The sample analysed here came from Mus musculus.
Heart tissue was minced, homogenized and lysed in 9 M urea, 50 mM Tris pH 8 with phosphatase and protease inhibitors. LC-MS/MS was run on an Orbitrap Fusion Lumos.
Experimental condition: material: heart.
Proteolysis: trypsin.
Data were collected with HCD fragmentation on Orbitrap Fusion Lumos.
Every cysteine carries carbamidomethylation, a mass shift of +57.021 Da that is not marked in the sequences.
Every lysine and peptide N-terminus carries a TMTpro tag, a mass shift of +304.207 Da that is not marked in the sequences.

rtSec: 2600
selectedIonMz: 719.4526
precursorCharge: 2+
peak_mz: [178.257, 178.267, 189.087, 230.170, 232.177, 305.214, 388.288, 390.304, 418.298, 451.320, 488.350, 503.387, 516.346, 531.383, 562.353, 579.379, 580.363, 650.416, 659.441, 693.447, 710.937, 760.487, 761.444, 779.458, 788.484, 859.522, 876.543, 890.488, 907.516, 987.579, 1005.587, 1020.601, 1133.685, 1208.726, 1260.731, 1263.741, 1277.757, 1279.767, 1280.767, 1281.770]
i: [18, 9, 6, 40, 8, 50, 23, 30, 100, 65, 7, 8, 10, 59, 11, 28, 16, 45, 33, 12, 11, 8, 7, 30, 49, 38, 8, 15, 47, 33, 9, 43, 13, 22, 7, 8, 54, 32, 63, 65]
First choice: LIQEAQK
Match confidence: 0.50
Runners-up: ILQEAQK (0.50)
I/L variants: identical fragment masses.
Neutral mass: 1436.891 Da
Peak identities (best match):
y1: 451.320
y2: 579.379
y3: 650.416
y4: 779.458
y5: 907.516
y6: 1020.601
b1: 418.298
b2: 531.383
b3: 659.441
b4: 788.484
b5: 859.522
b6: 987.579
y2-NH3: 562.353
y4-H2O: 761.444
y5-NH3: 890.488
a1: 390.304
a2: 503.387
a4: 760.487
precursor-NH3++: 710.937
cleaved tag: 305.214